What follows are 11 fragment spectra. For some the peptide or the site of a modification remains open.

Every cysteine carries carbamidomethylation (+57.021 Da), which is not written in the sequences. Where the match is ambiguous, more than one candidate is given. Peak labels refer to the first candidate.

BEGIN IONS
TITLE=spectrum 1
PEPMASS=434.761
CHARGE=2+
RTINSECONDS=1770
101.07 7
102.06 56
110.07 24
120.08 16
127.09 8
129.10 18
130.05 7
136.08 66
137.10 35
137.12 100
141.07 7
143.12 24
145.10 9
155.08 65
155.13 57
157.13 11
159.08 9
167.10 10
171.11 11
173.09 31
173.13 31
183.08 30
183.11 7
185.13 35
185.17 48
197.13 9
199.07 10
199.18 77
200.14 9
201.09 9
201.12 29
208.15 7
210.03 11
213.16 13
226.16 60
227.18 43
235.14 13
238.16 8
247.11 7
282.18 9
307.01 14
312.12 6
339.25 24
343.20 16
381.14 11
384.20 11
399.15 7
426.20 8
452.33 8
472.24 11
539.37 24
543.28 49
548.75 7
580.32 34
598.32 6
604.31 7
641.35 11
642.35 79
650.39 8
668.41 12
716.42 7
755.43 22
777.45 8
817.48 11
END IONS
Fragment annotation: 185.13 y1; 343.20 y3; 472.24 y4; 543.28 y5; 642.35 y6; 755.43 y7; 227.18 b2; 199.18 a2; 102.06 immonium E
Top hit: ILVAEGTR(+10.01)
Estimated confidence: secure
Lower-ranked matches: n/a
Modifications: a heavy SILAC label on R8
Explained intensity: 27%
Bonds covered: 6 of 7

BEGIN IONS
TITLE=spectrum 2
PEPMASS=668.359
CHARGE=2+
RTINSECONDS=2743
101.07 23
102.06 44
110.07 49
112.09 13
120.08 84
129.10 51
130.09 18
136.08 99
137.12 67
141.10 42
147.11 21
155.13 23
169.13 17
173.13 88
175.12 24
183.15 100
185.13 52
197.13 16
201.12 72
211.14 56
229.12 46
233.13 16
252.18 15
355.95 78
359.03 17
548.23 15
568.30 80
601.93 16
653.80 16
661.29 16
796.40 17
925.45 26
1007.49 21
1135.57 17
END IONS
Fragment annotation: 155.13 y1; 252.18 y2; 796.40 y7; 925.45 y8; 1135.57 y10; 568.30 y10^2; 201.12 b2; 137.12 y1-18; 173.13 a2; 102.06 immonium E
Top hit: SIPLECPLSSPK(+8.01)
Estimated confidence: favoured
Lower-ranked matches: n/a

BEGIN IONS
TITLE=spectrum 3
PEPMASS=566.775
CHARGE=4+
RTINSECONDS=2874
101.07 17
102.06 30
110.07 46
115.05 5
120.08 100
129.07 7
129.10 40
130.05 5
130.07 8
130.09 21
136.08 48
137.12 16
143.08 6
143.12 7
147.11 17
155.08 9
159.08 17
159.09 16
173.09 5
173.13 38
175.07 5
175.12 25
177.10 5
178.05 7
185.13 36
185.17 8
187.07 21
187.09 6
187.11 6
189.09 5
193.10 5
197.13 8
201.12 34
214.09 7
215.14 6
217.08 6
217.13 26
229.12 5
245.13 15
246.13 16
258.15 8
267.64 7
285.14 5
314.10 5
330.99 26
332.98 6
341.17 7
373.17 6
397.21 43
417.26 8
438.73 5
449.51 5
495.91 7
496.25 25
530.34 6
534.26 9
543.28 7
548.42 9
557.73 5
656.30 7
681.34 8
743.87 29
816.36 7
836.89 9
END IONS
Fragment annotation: 185.13 y1; 397.21 y3; 534.26 y4; 267.64 y4^2; 681.34 y5; 341.17 y5^2; 743.87 y12^2; 496.25 y12^3; 836.89 y14^2; 656.30 y16^3; 201.12 b2; 173.13 a2; 159.08 int. AD-28; 187.07 int. AD; 217.13 int. PF-28; 229.12 int. DI; 245.13 int. PF; 285.14 int. FH; 101.07 immonium Q; 110.07 immonium H; 120.08 immonium F
Top hit: LSPFM(+15.99)ADIR(+10.01)DAPQDFHPDR(+10.01)
Estimated confidence: favoured
Lower-ranked matches: n/a

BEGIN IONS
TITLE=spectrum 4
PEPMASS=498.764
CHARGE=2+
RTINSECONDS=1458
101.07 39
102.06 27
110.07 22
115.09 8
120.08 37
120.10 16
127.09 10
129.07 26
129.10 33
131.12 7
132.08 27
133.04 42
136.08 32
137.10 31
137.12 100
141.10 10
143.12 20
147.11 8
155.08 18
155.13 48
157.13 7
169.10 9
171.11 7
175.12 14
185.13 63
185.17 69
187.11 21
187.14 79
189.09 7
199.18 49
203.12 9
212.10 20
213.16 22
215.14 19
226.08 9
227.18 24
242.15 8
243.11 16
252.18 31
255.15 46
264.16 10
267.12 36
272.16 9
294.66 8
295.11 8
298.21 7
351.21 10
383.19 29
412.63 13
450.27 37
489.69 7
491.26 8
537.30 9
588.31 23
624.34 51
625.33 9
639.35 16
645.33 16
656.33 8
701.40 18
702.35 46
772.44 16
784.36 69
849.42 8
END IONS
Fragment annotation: 185.13 y1; 450.27 y4; 537.30 y5; 624.34 y6; 784.36 y7; 213.16 b2; 185.17 a2; 133.04 immonium C(cam)
Top hit: VLCSSPAPR(+10.01)
Estimated confidence: secure
Lower-ranked matches: n/a
Modifications: a heavy SILAC label on R9
Explained intensity: 23%
Bonds covered: 5 of 8

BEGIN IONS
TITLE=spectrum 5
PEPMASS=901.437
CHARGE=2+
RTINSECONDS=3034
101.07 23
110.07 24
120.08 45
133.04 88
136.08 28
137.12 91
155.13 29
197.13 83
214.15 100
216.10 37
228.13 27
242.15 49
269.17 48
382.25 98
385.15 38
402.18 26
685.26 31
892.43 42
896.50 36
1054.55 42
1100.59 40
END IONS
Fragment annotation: 155.13 y1; 269.17 y2; 382.25 y3; 896.50 y8; 1100.59 y10; 242.15 b2; 402.18 b3; 137.12 y1-18; 385.15 b3-17; 685.26 b6-17; 101.07 a1; 214.15 a2; 892.43 precursor-18^2; 216.10 int. TN; 228.13 int. NI; 120.08 immonium F; 133.04 immonium C(cam)
Top hit: QLCDNAGFDATNILNK(+8.01)
Estimated confidence: probable
Lower-ranked matches: n/a
Modifications: a heavy SILAC label on K16
Explained intensity: 83%
Bonds covered: 7 of 15

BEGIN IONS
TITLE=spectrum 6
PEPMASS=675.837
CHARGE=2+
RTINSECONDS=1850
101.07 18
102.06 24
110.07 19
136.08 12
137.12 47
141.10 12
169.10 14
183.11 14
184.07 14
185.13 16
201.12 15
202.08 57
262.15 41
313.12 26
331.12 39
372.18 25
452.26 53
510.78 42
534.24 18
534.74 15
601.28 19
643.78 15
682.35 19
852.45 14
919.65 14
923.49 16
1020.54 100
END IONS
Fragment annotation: 452.26 y4; 682.35 y6; 852.45 y8; 923.49 y9; 1020.54 y10; 510.78 y10^2; 202.08 b2; 331.12 b3; 137.12 y1-18; 184.07 b2-18; 313.12 b3-18; 141.10 int. PA-28; 169.10 int. PA; 102.06 immonium E
Top hit: NSEPAGLETPEAK(+8.01)
Estimated confidence: secure
Lower-ranked matches: n/a
Modifications: a heavy SILAC label on K13
Explained intensity: 66%
Bonds covered: 6 of 12

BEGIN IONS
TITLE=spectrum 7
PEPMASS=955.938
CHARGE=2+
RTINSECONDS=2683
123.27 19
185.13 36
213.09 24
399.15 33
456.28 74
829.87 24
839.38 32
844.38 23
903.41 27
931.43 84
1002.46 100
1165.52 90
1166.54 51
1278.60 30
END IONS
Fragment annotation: 185.13 y1; 456.28 y4; 844.38 y8; 931.43 y9; 1002.46 y10; 1165.52 y11; 1278.60 y12; 829.87 y16-18^2; 399.15 int. PDGE
Top hit: FSPDGELYASGSEDGTLR(+10.01)
Estimated confidence: probable
Lower-ranked matches: n/a
Modifications: a heavy SILAC label on R18
Explained intensity: 76%
Bonds covered: 7 of 17

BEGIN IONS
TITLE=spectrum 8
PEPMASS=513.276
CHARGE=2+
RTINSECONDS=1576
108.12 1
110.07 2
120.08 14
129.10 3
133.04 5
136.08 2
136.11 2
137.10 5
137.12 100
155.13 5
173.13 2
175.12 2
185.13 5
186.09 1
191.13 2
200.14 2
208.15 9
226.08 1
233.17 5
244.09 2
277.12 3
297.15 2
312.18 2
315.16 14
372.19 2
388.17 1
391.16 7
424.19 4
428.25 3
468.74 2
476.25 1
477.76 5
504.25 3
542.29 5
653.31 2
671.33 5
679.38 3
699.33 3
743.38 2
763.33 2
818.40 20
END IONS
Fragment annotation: 155.13 y1; 315.16 y2; 428.25 y3; 542.29 y4; 671.33 y5; 818.40 y6; 477.76 y7^2; 208.15 b2; 137.12 y1-18; 297.15 y2-18; 653.31 y5-18; 191.13 b2-17; 388.17 int. NLC; 391.16 int. FEN; 504.25 int. FENL; 120.08 immonium F; 133.04 immonium C(cam)
Top hit: AK(+8.01)FENLCK(+8.01)
Estimated confidence: secure
Lower-ranked matches: n/a
Modifications: a heavy SILAC label on K2 and a heavy SILAC label on K8
Explained intensity: 78%
Bonds covered: 7 of 7

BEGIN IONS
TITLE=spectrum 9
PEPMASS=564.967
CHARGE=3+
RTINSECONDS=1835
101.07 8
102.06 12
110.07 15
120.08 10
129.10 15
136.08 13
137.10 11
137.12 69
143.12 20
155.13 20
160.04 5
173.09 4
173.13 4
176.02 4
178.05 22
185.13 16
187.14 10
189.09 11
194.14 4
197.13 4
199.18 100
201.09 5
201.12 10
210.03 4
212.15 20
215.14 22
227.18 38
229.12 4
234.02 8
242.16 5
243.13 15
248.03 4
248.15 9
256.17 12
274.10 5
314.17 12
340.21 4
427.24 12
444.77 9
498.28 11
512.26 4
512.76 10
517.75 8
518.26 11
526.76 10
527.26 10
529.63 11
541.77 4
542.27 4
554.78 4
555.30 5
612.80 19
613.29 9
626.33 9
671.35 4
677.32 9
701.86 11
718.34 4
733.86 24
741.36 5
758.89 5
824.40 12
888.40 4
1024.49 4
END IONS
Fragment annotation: 155.13 y1; 212.15 y2; 340.21 y3; 427.24 y4; 498.28 y5; 626.33 y7; 741.36 y8; 888.40 y9; 1024.49 y10; 512.76 y10^2; 612.80 y12^2; 677.32 y13^2; 733.86 y14^2; 227.18 b2; 137.12 y1-18; 194.14 y2-18; 824.40 y9-64; 701.86 y14-64^2; 199.18 a2; 314.17 int. LEA; 101.07 immonium Q; 102.06 immonium E
Top hit: IILEAEK(+8.01)M(+15.99)DGAASQGK(+8.01)
Estimated confidence: secure
Lower-ranked matches: n/a
Modifications: a heavy SILAC label on K7, oxidation on M8 and a heavy SILAC label on K16
Explained intensity: 53%
Bonds covered: 12 of 15

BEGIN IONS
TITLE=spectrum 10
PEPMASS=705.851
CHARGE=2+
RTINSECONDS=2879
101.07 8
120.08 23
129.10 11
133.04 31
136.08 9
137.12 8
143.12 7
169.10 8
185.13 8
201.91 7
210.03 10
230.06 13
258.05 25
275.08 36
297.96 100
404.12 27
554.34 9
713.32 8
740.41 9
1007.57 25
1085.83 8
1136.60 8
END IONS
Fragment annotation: 554.34 y5; 740.41 y6; 1007.57 y9; 1136.60 y10; 275.08 b2; 404.12 b3; 137.12 y1-18; 258.05 b2-17; 133.04 a1; 169.10 int. PA; 185.13 int. LA; 101.07 immonium Q
Top hit: CNEPAVWSQLAK(+8.01)
Estimated confidence: favoured
Lower-ranked matches: n/a

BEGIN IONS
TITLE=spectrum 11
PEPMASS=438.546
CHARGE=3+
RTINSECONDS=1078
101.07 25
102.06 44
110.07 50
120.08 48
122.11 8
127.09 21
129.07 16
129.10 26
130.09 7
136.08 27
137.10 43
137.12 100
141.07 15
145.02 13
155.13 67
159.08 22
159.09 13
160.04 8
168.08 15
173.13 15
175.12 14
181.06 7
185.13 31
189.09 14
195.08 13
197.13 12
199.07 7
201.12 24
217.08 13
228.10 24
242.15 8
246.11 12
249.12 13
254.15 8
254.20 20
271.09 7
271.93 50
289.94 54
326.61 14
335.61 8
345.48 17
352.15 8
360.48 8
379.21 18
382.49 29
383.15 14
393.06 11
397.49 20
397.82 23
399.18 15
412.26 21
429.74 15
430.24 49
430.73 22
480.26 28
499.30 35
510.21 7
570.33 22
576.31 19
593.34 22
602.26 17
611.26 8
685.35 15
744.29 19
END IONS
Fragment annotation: 155.13 y1; 254.20 y2; 412.26 y4; 499.30 y5; 570.33 y6; 685.35 y7; 399.18 b3; 744.29 b6; 137.12 y1-18; 510.21 b4-18; 611.26 b5-18; 102.06 immonium E
Top hit: K(+8.01)M(+15.99)DETDASSAVK(+8.01)
Estimated confidence: secure
Lower-ranked matches: n/a
Modifications: a heavy SILAC label on K1, oxidation on M2 and a heavy SILAC label on K12
Explained intensity: 27%
Bonds covered: 7 of 11

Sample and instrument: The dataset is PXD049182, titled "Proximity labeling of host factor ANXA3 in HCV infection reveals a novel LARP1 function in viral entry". Protease used: trypsin. MS2 spectra: HCD, acquired on Q Exactive.